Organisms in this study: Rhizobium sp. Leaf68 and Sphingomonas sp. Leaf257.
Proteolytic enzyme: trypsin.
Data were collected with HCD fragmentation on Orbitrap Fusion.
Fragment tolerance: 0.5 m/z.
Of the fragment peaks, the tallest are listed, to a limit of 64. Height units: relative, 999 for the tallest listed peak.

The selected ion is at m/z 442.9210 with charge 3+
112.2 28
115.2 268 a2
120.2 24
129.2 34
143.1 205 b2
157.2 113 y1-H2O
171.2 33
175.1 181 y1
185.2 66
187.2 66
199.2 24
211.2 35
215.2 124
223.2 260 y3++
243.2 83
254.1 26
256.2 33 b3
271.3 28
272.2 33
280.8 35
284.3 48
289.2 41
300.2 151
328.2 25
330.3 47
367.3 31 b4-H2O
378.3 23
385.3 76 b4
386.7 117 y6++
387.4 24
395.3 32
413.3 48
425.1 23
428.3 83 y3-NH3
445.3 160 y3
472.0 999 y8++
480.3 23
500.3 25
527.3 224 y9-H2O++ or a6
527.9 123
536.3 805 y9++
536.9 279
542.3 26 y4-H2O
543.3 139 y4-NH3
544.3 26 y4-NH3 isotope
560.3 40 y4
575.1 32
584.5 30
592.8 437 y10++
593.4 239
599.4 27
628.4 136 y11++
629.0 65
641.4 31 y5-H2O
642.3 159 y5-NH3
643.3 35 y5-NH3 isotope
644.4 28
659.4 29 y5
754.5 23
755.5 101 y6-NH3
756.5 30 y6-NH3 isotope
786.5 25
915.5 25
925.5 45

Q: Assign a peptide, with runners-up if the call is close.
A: AAIEGLLVDNRR
Confidence: 99%

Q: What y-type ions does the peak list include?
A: y1, y3, y4, y5, y6, y8, y9, y10 and y11.

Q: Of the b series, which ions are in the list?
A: b2, b3 and b4.

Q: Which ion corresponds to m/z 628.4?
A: The peak at m/z 628.4 belongs to y11++, i.e. the last 11 residues (AIEGLLVDNRR), charge 2+.

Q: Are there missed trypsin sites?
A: Yes, 1: after R11.